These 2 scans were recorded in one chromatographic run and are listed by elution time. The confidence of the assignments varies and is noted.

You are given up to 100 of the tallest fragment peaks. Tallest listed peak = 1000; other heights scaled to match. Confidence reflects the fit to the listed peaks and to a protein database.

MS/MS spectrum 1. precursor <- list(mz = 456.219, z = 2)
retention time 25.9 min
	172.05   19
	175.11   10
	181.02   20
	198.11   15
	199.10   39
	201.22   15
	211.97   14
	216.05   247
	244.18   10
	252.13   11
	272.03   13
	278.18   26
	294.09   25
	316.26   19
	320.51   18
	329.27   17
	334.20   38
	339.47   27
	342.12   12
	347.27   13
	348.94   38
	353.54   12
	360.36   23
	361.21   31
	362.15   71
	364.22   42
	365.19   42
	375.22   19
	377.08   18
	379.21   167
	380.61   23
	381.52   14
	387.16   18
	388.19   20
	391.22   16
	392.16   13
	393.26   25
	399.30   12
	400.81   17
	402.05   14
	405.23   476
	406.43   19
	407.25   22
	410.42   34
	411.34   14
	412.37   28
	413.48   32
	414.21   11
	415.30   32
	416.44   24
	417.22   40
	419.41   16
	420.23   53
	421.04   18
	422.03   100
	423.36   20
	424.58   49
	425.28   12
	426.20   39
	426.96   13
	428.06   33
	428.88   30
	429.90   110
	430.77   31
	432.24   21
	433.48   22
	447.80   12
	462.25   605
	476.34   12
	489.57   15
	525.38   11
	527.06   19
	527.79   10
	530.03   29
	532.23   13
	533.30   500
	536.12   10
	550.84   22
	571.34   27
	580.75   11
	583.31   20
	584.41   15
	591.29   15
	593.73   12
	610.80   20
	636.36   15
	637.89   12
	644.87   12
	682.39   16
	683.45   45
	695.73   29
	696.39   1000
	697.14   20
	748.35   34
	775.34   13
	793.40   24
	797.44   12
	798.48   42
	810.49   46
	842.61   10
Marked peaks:
278.18 → y2 +MK
365.19 → y3 +S
462.25 → y4 +P
533.30 → y5 +A
696.39 → y6 +Y
810.49 → y7 +N
216.05 → b2 +TN
379.21 → b3 +Y
793.40 → y7-NH3
199.10 → b2-NH3
361.21 → b3-H2O
362.15 → b3-NH3
432.24 → b4-H2O
748.35 → b7-NH3
Top hit: TNYAPSMK - strong
Modifications: none | Molecular formula: C39H62N10O13S | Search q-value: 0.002

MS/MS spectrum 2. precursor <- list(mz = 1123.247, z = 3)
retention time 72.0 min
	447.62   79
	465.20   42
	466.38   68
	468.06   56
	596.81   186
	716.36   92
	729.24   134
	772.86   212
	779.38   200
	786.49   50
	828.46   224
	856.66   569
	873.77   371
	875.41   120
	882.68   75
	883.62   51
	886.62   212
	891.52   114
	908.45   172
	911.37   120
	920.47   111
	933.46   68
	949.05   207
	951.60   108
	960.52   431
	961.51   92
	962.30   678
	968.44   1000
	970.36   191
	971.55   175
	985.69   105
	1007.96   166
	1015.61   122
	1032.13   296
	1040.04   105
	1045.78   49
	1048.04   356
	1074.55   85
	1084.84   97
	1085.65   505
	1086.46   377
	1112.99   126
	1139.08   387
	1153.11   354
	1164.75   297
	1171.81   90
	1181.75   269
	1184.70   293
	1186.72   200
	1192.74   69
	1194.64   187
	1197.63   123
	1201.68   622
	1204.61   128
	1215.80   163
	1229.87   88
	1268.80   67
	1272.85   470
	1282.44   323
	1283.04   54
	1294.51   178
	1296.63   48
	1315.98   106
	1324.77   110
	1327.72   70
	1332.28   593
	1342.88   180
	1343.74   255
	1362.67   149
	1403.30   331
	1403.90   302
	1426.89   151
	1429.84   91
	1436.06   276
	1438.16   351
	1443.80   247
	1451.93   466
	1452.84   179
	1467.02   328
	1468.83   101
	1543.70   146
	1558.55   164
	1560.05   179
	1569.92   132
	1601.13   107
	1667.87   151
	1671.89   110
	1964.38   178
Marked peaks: no assignments
Top hit: unknown

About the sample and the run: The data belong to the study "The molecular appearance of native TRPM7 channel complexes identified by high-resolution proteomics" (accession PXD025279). The protein sample was treated with trypsin for digestion. Instrument | LTQ Orbitrap Elite. Expect fragment mass errors of up to 0.5 m/z.